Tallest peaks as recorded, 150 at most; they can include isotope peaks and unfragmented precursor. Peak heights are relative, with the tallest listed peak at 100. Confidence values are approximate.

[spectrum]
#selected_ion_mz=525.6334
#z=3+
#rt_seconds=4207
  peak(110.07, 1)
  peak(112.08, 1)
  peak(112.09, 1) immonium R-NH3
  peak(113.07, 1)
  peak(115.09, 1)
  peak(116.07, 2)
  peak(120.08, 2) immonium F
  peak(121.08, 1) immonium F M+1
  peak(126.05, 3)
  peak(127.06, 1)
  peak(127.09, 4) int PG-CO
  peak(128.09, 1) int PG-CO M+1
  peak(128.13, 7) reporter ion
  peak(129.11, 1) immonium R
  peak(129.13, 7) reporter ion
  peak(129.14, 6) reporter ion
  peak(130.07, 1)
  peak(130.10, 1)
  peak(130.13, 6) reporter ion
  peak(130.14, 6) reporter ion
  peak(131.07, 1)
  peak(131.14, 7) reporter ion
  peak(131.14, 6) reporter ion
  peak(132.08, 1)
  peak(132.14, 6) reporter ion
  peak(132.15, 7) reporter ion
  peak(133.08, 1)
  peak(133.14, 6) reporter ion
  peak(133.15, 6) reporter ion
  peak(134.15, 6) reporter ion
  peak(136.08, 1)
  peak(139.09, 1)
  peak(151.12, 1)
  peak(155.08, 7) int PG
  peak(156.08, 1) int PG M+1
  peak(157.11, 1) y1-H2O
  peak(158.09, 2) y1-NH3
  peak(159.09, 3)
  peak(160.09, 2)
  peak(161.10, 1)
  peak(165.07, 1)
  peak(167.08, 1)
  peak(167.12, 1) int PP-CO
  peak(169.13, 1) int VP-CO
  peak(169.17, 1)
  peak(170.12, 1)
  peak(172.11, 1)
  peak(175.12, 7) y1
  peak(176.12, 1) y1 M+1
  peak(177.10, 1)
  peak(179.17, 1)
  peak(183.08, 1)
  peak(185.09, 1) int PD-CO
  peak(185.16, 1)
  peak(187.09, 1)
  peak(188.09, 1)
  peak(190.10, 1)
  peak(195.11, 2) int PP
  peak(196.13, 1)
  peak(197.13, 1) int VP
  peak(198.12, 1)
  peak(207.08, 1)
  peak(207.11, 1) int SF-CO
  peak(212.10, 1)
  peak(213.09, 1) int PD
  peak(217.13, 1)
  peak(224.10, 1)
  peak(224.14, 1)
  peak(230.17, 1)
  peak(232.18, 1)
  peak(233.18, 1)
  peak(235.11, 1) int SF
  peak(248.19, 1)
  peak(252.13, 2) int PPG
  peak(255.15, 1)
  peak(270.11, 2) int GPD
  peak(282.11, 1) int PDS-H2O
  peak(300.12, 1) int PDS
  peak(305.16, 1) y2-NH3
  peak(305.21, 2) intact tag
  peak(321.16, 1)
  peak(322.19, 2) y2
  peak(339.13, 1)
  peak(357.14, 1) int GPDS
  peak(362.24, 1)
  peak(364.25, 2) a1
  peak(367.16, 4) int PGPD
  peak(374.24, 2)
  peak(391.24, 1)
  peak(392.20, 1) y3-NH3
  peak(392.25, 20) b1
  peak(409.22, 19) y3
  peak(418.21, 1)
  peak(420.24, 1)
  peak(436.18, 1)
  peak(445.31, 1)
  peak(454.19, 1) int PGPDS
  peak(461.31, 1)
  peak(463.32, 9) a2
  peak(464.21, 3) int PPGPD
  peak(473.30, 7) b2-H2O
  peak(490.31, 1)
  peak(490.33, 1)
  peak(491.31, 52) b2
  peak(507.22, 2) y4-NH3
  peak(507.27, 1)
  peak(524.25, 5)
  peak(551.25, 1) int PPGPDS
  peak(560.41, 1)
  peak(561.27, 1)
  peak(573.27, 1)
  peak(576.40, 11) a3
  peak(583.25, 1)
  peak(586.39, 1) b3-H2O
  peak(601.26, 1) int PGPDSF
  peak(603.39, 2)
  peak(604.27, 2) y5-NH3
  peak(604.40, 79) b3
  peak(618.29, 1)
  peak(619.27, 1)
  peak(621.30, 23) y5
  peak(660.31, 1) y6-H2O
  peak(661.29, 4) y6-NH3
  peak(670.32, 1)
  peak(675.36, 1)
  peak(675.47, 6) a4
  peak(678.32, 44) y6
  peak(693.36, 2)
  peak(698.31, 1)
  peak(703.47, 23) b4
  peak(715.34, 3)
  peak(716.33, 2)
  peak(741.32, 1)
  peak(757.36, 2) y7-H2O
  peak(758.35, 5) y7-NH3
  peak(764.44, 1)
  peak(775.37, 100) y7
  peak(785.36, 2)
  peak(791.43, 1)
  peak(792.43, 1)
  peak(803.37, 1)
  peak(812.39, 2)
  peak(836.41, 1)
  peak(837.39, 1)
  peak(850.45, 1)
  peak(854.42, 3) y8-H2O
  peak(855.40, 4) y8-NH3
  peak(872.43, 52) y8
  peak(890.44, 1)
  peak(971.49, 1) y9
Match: [TMTpro]-SVLVPPGPDSFR
P(correct): 99%
Modified residues: a TMTpro tag on the N-terminus
Matched intensity: 90%
Order taken from the database: P8-D9

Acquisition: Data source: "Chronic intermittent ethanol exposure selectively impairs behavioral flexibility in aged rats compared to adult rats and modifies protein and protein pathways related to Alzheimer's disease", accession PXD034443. The specimen is from Rattus norvegicus. Conditions of this sample: material: hippocampus; time: aged (70 weeks old at start); tmt mix: ethanol gavage and water gavage rats; fraction: 7. Digestion was done with trypsin. Instrument | Q Exactive HF.